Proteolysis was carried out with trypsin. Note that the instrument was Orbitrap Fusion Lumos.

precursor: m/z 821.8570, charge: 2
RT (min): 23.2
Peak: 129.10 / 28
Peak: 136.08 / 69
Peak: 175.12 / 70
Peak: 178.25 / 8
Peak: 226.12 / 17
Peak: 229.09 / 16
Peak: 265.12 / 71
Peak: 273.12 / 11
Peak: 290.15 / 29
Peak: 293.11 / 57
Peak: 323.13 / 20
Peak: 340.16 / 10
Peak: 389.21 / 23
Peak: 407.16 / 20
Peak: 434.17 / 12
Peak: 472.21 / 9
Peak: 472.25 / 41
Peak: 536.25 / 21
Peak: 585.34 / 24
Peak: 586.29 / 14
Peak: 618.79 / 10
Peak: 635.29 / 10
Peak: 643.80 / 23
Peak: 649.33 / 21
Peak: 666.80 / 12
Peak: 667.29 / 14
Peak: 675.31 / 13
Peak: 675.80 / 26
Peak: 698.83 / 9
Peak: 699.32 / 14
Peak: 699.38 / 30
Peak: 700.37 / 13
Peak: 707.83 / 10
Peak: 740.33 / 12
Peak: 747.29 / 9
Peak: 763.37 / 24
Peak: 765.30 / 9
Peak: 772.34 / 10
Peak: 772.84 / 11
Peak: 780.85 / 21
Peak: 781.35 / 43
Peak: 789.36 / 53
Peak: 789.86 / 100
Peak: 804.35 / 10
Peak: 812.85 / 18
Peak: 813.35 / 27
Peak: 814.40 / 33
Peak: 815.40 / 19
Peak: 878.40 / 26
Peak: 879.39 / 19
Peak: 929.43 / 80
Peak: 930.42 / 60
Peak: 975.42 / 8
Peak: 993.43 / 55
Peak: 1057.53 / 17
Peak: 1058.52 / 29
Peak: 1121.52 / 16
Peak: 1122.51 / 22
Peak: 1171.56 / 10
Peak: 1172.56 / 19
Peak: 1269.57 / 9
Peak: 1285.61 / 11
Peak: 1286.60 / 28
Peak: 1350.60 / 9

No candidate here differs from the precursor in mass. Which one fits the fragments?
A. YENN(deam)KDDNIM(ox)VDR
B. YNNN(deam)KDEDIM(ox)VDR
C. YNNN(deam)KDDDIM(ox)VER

Candidate A, YENN(deam)KDDNIM(ox)VDR. In terms of matched b and y ions, the counts are 16 for A, 6 for B and 2 for C.

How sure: firm, 98%
Fragment annotation: immonium Y = 136.08; y1 = 175.12; a2 = 265.12; y2-NH3 = 273.12; y2 = 290.15; b2 = 293.11; y3 = 389.21; b3 = 407.16; y4-CH4SO = 472.25; y4 = 536.25; y5-CH4SO = 585.34; y10²⁺ = 618.79; y11-CH4SO²⁺ = 643.80; y5 = 649.33; y11-H2O²⁺ = 666.80; y11-NH3²⁺ = 667.29; y11²⁺ = 675.80; y6-CH4SO = 699.38; y12²⁺ = 740.33; b6-H2O = 747.29; y6 = 763.37; b6 = 765.30; precursor-CH4SO²⁺ = 789.86; precursor-H2O²⁺ = 812.85; precursor-NH3²⁺ = 813.35; y7-CH4SO = 814.40; y7 = 878.40; y8-CH4SO = 929.43; y8-H2O = 975.42; y8 = 993.43; y9-CH4SO = 1057.53; y9 = 1121.52; y10-CH4SO = 1172.56; y11-CH4SO = 1286.60; y11 = 1350.60